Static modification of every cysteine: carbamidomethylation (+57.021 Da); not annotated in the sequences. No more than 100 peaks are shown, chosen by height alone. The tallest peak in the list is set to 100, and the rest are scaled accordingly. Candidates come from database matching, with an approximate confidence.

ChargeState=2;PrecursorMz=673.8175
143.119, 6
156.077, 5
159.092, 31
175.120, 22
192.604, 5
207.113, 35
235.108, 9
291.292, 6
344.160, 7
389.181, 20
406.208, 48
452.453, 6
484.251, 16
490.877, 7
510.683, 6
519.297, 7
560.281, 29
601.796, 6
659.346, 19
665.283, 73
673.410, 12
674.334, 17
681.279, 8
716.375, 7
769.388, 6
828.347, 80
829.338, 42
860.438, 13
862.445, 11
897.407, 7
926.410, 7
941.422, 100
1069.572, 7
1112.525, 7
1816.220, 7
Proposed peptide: SFK(carb)LYGWCSR
P(correct): 90%
Runners-up: -
Modified residues: carbamylation on K3; Chemical formula: C61H87N17O16S; Calculated mass: 1345.6237 Da; Intensity explained: 62%; Cleavages seen: 5 of 9; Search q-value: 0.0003; Protein: Type VI secretion system sheath protein TssC1 (tssC1, Q9I748); Protein positions: 293-302; Precursor neutral mass: 1345.620 Da
Peak labels: 159.092 Imm-W, 175.120 y1+, 207.113 a2+, 235.108 b2+, 389.181 b3-NH3+, 406.208 b3+, 519.297 b4+, 665.283 y5+, 828.347 y6+, 941.422 y7+, 1112.525 y8+

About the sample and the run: Source organism: Pseudomonas aeruginosa BWHPSA046. Sample details: strain: PAO1; material: total cell lysate; extract: streptavidin enrichment of desthiobiotin-clicked proteins. Digestion enzyme: trypsin. MS/MS acquired on Q Exactive Plus. Fragments with a clear isotope pattern were recalculated as singly charged ions.